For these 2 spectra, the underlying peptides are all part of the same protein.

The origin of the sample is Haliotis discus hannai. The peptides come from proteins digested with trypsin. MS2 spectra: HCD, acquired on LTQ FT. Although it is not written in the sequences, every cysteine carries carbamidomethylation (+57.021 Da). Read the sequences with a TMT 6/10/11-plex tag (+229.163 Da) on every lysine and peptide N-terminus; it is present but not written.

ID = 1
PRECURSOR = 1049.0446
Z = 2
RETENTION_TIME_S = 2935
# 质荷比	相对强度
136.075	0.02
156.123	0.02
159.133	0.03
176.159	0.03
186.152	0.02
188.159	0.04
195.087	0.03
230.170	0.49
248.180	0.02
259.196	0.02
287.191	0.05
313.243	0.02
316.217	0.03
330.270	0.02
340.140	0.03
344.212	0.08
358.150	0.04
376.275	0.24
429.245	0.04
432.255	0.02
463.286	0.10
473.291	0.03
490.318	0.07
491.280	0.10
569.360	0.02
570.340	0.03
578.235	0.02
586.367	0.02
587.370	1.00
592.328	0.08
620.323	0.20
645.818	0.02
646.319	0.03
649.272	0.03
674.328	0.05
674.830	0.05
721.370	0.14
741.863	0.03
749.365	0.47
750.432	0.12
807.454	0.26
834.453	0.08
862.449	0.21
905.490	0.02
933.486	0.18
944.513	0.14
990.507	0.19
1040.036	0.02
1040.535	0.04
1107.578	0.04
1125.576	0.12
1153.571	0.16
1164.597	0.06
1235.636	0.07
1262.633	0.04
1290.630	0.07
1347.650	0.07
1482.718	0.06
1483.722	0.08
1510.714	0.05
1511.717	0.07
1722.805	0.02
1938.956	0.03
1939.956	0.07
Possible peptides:
#1 GGFEEIAGYHGYPNK | confident
Peak annotations:
m/z 136.08: imm. Y
m/z 195.09: int. HG
m/z 230.17: whole tag
m/z 259.20: a1
m/z 287.19: b1
m/z 316.22: a2
m/z 344.21: b2
m/z 358.15: int. GYH
m/z 376.28: y1
m/z 463.29: a3
m/z 473.29: y2-NH3
m/z 490.32: y2
m/z 491.28: b3
m/z 569.36: y3-H2O
m/z 570.34: y3-NH3
m/z 587.37: y3
m/z 592.33: a4
m/z 620.32: b4
m/z 645.82: b10^2+
m/z 646.32: b10^2+ 13C
m/z 674.33: b11^2+
m/z 674.83: b11^2+ 13C
m/z 721.37: a5
m/z 749.37: b5
m/z 750.43: y4
m/z 807.45: y5
m/z 834.45: a6
m/z 862.45: b6
m/z 905.49: a7
m/z 933.49: b7
m/z 944.51: y6
m/z 990.51: b8
m/z 1040.04: precursor-H2O^2+
m/z 1040.54: precursor-NH3^2+
m/z 1107.58: y7
m/z 1125.58: a9
m/z 1153.57: b9
m/z 1164.60: y8
m/z 1235.64: y9
m/z 1262.63: a10
m/z 1290.63: b10
m/z 1347.65: b11
m/z 1482.72: a12
m/z 1483.72: a12 13C
m/z 1510.71: b12
m/z 1511.72: b12 13C

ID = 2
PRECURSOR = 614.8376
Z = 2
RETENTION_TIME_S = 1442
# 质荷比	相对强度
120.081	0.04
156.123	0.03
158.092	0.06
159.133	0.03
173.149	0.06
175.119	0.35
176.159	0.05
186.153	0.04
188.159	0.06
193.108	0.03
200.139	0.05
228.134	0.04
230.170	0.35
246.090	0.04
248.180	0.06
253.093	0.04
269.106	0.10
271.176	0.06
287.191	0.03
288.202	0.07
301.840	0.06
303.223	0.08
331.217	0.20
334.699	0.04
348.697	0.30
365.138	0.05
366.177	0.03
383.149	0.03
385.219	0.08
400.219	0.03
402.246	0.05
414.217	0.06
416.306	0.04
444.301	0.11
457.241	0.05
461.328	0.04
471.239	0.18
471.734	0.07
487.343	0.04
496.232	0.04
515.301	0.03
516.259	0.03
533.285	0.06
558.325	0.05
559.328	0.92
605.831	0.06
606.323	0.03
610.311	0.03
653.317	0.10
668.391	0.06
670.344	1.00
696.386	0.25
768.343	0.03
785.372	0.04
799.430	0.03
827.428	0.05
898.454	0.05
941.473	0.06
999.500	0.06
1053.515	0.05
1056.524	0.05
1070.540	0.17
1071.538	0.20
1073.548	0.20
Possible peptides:
#1 TLDHMNLR | confident
Peak annotations:
m/z 158.09: y1-NH3
m/z 175.12: y1
m/z 200.14: int. NL-CO
m/z 228.13: int. NL
m/z 230.17: whole tag
m/z 246.09: int. MN
m/z 253.09: int. DH
m/z 269.11: int. HM
m/z 271.18: y2-NH3
m/z 288.20: y2
m/z 303.22: a1
m/z 331.22: b1
m/z 348.70: b4^2+
m/z 366.18: int. LDH
m/z 383.15: int. HMN
m/z 385.22: y3-NH3
m/z 402.25: y3
m/z 414.22: b5^2+
m/z 416.31: a2
m/z 444.30: b2
m/z 471.24: b6^2+
m/z 496.23: int. HMNL
m/z 516.26: y4-NH3
m/z 533.29: y4
m/z 559.33: b3
m/z 605.83: precursor-H2O^2+
m/z 606.32: precursor-NH3^2+
m/z 653.32: y5-NH3
m/z 668.39: a4
m/z 670.34: y5
m/z 696.39: b4
m/z 768.34: y6-NH3
m/z 785.37: y6
m/z 799.43: a5
m/z 827.43: b5
m/z 898.45: y7
m/z 941.47: b6

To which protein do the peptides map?
Hemocyanin type 1 (A0A7R6RYX0).